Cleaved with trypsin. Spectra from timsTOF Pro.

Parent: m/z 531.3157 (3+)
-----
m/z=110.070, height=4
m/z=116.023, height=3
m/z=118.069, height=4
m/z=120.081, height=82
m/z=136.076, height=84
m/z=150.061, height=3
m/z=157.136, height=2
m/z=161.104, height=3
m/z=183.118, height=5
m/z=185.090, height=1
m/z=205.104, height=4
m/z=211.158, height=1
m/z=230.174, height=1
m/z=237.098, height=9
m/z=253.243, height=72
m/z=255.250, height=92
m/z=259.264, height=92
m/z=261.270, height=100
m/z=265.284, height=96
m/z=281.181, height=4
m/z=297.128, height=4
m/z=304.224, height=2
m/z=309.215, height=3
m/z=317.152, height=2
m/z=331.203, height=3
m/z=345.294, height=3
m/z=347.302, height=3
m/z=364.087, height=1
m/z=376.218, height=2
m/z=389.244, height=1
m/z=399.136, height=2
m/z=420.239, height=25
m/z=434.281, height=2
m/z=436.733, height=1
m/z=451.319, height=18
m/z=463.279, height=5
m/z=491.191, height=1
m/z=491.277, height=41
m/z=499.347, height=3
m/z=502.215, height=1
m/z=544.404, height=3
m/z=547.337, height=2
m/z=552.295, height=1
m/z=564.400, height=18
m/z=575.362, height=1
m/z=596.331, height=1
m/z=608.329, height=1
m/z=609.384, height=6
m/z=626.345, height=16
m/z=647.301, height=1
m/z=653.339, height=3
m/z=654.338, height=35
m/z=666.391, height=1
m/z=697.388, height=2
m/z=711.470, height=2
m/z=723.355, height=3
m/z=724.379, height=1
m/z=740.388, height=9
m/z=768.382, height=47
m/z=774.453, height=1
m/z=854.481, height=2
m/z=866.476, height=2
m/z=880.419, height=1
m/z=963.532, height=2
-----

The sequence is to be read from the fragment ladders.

Given a precursor m/z of 531.3157 and a charge of 3+, the neutral mass equals 1590.925 Da.

y series from the C-terminal end, starting value H2O + H+ (19.018):
y1 451.319: +432.301 = K(+304.21)
y2 564.400: +113.081 = L/I
y3 711.470: +147.070 = F
Subtracting the last y ion from MH+: 880.46 = a gap, not read here

Reading the b ions from the N-terminus, with a proton (1.007) as the start:
b1 420.239: +419.232 = D with the terminal +304.21
b2 491.277: +71.038 = A
b3 654.338: +163.061 = Y
b4 768.382: +114.044 = N

Between the cleavages of b 768.382 and y 711.470, by the precursor mass: 113.09 = L/I

The peptide [+304.2071]-DAYNIFLK[+304.2071] is the match, with a theoretical mass of 1590.927 Da. These steps cannot tell L from I.

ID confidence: near certain, 99%
Identified fragments: 451.319 y1, 564.400 y2, 711.470 y3, 420.239 b1, 491.277 b2, 654.338 b3, 768.382 b4, 463.279 a2, 626.345 a3, 740.388 a4, 120.081 immonium F, 136.076 immonium Y